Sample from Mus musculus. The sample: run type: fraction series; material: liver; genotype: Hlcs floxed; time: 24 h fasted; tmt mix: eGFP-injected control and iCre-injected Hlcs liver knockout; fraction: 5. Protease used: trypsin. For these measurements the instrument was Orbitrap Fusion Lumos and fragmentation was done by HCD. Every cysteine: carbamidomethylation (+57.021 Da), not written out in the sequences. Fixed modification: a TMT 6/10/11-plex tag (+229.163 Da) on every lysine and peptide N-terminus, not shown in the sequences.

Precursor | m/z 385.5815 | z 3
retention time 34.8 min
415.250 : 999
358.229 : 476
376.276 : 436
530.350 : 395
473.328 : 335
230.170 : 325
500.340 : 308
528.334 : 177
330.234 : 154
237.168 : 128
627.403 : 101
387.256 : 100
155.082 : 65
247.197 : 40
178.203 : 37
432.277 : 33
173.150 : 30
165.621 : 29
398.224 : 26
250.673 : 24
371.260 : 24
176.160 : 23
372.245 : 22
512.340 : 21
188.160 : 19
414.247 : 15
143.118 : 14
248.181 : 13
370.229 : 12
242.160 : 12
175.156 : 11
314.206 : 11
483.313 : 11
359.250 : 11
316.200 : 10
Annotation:
y1 +K	376.276
y2 +P	473.328
y2++	237.168
y3 +G	530.350
y4 +P	627.403
y4++	314.206
b1 +Q	358.229
b2 +G	415.250
b3 +I	528.334
y1-NH3	359.250
y3-H2O	512.340
b2-NH3	398.224
a1	330.234
a2	387.256
a3	500.340
int. PG	155.082
intact tag	230.170
Candidate: QGIPGPK
ID confidence: 80%
Also possible: QGLPGPK 20%
The sequence fits with Ile and with Leu.
Neutral mass: 1153.723 Da